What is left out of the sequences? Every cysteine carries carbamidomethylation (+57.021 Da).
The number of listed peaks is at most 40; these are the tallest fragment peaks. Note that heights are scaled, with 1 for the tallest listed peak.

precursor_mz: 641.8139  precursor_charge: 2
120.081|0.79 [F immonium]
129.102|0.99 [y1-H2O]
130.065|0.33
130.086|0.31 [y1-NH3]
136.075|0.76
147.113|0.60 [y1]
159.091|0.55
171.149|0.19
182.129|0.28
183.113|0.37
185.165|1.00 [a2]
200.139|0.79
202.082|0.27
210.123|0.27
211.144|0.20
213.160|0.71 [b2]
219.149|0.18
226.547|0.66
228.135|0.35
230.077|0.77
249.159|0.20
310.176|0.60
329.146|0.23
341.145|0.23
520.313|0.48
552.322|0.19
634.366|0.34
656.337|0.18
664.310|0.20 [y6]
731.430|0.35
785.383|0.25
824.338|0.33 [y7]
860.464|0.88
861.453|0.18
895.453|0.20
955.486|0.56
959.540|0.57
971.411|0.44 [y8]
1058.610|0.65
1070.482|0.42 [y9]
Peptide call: LVVFCDIDSSK
How sure: 90%
Formula: C56H91N13O19S
Calculated mass: 1281.6275 Da
Precursor mass error: -11.1 ppm
Bond coverage: 5 of 10
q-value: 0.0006
From protein: Phosphatase, C-terminal domain of histone macro H2A1 like protein (Ferpe_0386, H9UAI3)
Protein positions: 164-174
Order not shown by the fragments: L1-V2, D6-S10

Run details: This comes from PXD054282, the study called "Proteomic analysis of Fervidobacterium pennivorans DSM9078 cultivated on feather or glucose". Biological source: Fervidobacterium pennivorans DSM 9078. Experimental condition: strain: DSM 9078; genome: CP003260. The protease used was trypsin. The peptides were measured on Orbitrap Exploris 480.